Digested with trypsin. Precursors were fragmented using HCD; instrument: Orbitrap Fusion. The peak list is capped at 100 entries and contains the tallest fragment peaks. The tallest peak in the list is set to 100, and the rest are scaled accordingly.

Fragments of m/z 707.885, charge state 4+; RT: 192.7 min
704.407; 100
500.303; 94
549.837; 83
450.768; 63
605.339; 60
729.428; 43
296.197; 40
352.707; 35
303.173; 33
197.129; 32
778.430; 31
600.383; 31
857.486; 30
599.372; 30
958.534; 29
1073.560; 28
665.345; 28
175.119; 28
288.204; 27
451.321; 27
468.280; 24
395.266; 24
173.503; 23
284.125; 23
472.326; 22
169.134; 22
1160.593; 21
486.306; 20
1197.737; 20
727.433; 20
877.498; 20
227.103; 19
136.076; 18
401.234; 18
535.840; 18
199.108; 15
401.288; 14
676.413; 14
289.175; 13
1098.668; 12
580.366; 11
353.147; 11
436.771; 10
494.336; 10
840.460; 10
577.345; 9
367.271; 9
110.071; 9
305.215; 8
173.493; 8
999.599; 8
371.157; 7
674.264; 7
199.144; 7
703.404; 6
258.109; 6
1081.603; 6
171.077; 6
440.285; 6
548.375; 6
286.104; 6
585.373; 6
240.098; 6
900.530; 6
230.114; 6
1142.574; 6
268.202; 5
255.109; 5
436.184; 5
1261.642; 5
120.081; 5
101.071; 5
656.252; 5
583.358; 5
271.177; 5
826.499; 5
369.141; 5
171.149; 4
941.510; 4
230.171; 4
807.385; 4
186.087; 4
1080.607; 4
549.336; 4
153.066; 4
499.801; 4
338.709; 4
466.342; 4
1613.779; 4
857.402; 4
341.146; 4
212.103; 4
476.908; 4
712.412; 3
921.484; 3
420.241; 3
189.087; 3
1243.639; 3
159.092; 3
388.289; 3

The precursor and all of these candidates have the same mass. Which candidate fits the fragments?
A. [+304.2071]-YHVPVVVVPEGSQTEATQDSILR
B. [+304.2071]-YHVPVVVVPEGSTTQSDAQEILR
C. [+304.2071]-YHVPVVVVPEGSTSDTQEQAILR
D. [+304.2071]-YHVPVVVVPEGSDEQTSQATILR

Best fit: C
b and y ions matched to peaks: 19 for A, 21 for B, 26 for C and 19 for D.

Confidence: near certain
Marked peaks: 101.07 -> imm Q; 110.07 -> imm H; 136.08 -> imm Y; 169.13 -> int. VP-CO; 171.08 -> int. ST-H2O; 171.15 -> int. VV-CO; 175.12 -> y1; 189.09 -> int. ST; 197.13 -> int. VP; 199.11 -> int. PE-CO; 199.14 -> int. VV; 212.10 -> int. TQ-H2O; 227.10 -> int. PE; 230.11 -> int. TQ; 240.10 -> int. QE-H2O; 258.11 -> int. QE; 271.18 -> y2-NH3; 284.13 -> int. PEG; 288.20 -> y2; 296.20 -> int. VPV; 303.17 -> b2²⁺; 305.22 -> cleaved tag; 352.71 -> b3²⁺; 371.16 -> int. PEGS; 395.27 -> int. VPVV; 401.23 -> b4²⁺; 401.29 -> y3; 420.24 -> y7-H2O²⁺; 440.29 -> a1; 450.77 -> b5²⁺; 468.28 -> b1; 472.33 -> y4; 494.34 -> int. PVVVV; 500.30 -> b6²⁺; 549.84 -> b7²⁺; 577.35 -> a2; 583.36 -> y5-NH3; 599.37 -> b8²⁺; 600.38 -> y5; 605.34 -> b2; 676.41 -> a3; 704.41 -> b3; 712.41 -> b10²⁺; 729.43 -> y6; 840.46 -> y7-NH3; 857.49 -> y7; 900.53 -> b5; 941.51 -> y8-NH3; 958.53 -> y8; 999.60 -> b6; 1073.56 -> y9; 1098.67 -> b7; 1142.57 -> y10-H2O; 1160.59 -> y10; 1197.74 -> b8; 1243.64 -> y11-H2O; 1261.64 -> y11; 1613.78 -> y15-H2O